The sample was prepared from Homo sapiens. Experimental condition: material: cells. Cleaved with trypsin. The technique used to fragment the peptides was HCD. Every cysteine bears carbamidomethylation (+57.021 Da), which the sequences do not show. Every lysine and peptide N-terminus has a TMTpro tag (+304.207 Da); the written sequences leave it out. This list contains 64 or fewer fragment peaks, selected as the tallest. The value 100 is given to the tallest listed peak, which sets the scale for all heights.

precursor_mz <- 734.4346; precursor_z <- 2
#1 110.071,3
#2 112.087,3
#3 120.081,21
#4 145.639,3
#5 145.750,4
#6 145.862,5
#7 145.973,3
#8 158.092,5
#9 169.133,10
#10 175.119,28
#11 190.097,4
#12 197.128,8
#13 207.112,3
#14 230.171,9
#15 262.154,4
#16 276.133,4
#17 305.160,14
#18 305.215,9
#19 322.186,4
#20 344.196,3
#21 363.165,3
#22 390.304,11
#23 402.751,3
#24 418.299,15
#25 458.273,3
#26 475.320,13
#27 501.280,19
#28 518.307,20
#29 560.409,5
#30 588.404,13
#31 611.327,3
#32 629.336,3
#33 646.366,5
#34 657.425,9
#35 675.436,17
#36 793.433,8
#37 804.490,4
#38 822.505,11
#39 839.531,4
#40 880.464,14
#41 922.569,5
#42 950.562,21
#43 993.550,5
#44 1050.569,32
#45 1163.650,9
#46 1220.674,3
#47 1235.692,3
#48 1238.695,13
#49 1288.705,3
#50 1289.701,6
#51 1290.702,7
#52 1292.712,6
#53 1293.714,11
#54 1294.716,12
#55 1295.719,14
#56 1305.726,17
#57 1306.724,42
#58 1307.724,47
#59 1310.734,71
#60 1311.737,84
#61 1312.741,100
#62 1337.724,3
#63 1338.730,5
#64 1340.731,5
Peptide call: LGISFQPVFR
Posterior probability: 99%
Elemental formula: C64[13C]7H111N15[15N]2O16; Calculated mass: 1466.8570 Da; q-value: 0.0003; Protein match: Kinetochore-associated protein 1 (KNTC1, P50748); Taxon: Homo sapiens; Observed mass: 1466.855 Da; Order not fixed by the main ion series: P7-V8
Peak identities:
175.119 y1
322.186 y2
518.307 y4
646.366 y5
793.433 y6
880.464 y7
993.550 y8
1050.569 y9
418.299 b1
475.320 b2
588.404 b3
675.436 b4
822.505 b5
950.562 b6
158.092 y1-NH3
305.160 y2-NH3
501.280 y4-NH3
629.336 y5-NH3
657.425 b4-H2O
804.490 b5-H2O
390.304 a1
560.409 a3
922.569 a6
344.196 internal PVF
363.165 internal SFQ
112.087 imm(R-NH3)
120.081 imm(F)
305.215 cleaved tag